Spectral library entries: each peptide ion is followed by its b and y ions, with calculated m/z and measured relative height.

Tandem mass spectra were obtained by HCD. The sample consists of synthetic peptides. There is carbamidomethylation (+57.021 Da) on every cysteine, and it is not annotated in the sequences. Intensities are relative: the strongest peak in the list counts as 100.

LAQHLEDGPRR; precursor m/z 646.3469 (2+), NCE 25
'1117.575': 8 (b10)
'979.507': 2 (y8)
'842.448': 2 (y7)
'807.400': 93 (b7)
'729.364': 1 (y6)
'692.373': 11 (b6)
'600.321': 8 (y5)
'589.805': 1 (y10++)
'563.330': 5 (b5)
'554.286': 5 (y9++)
'490.257': 4 (y8++)
'485.294': 100 (y4)
'450.246': 3 (b4)
'421.728': 1 (y7++)
'313.187': 2 (b3)
'175.119': 17 (y1)

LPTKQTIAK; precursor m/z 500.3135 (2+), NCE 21
'886.536': 9 (y8)
'853.514': 13 (b8)
'789.483': 24 (y7)
'782.477': 7 (b7)
'688.435': 5 (y6)
'669.393': 1 (b6)
'568.345': 1 (b5)
'560.340': 6 (y5)
'443.771': 100 (y8++)
'440.287': 3 (b4)
'432.282': 2 (y4)
'395.245': 16 (y7++)
'331.234': 1 (y3)
'312.192': 1 (b3)
'218.150': 9 (y2)
'211.144': 9 (b2)
'147.113': 10 (y1)

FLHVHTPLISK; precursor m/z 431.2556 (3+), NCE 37
'945.531': 2 (b8)
'894.541': 3 (y8)
'795.472': 9 (y7)
'735.394': 5 (b6)
'658.413': 9 (y6)
'634.346': 6 (b5)
'557.366': 52 (y5)
'516.303': 7 (y9++)
'497.287': 15 (b4)
'460.313': 23 (y4)
'398.219': 60 (b3)
'368.200': 5 (b6++)
'347.229': 42 (y3)
'317.677': 11 (b5++)
'279.186': 21 (y5++)
'261.160': 6 (b2)
'234.145': 100 (y2)
'147.113': 45 (y1)

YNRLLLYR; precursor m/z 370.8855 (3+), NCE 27
'773.467': 3 (b6)
'677.434': 5 (y5)
'660.383': 9 (b5)
'564.350': 12 (y4)
'547.299': 15 (b4)
'474.293': 100 (y7++)
'451.266': 50 (y3)
'434.215': 18 (b3)
'417.271': 12 (y6++)
'387.237': 1 (b6++)
'338.182': 29 (y2)
'330.695': 1 (b5++)
'278.114': 1 (b2)
'274.153': 3 (b4++)
'226.137': 2 (y3++)
'217.611': 5 (b3++)
'175.119': 14 (y1)